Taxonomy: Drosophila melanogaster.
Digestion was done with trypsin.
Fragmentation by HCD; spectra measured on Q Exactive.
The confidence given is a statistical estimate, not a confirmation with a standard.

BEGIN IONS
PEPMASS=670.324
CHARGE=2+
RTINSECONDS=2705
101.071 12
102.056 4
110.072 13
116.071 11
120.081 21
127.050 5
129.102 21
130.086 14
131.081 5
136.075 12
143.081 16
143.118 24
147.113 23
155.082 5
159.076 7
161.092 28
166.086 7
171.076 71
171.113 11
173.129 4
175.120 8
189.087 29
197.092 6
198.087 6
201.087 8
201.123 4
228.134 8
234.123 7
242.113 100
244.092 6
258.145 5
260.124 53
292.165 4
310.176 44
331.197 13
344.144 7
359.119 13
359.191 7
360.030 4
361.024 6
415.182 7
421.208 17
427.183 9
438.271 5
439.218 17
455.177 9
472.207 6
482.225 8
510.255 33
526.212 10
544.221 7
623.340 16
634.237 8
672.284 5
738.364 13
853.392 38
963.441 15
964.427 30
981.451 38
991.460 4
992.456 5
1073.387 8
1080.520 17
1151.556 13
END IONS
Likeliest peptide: TSAVQDDIAEYK
Confidence: 99%
Molecular formula: C57H90N14O23; Theoretical neutral mass: 1338.6303 Da; Bond coverage: 10 of 11; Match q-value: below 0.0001; Measured neutral mass: 1338.633 Da; Order taken from the database: T1-S2
Explained peaks: {"242.113": "b(3)-H2O", "171.076": "b(2)-H2O", "260.124": "b(3)", "310.176": "y(2)", "853.392": "y(7)", "981.451": "y(8)", "510.255": "y(4)", "964.427": "y(8)-NH3", "189.087": "b(2)", "161.092": "a(2)", "143.118": "int AV-CO", "147.113": "y(1)", "129.102": "y(1)-H2O", "439.218": "y(3)", "1080.520": "y(9)", "421.208": "y(3)-H2O", "623.340": "y(5)", "963.441": "y(8)-H2O", "130.086": "y(1)-NH3", "1151.556": "y(10)", "359.119": "int QDD", "738.364": "y(6)", "331.197": "a(4)", "136.075": "imm Y", "101.071": "imm Q", "171.113": "int AV", "201.087": "int AE", "228.134": "int VQ", "482.225": "y(8)-H2O++", "344.144": "int DDI", "359.191": "b(4)", "159.076": "int SA", "415.182": "int DDIA", "244.092": "int QD", "258.145": "int SAV", "131.081": "int SA-CO", "102.056": "imm E", "292.165": "y(2)-H2O"}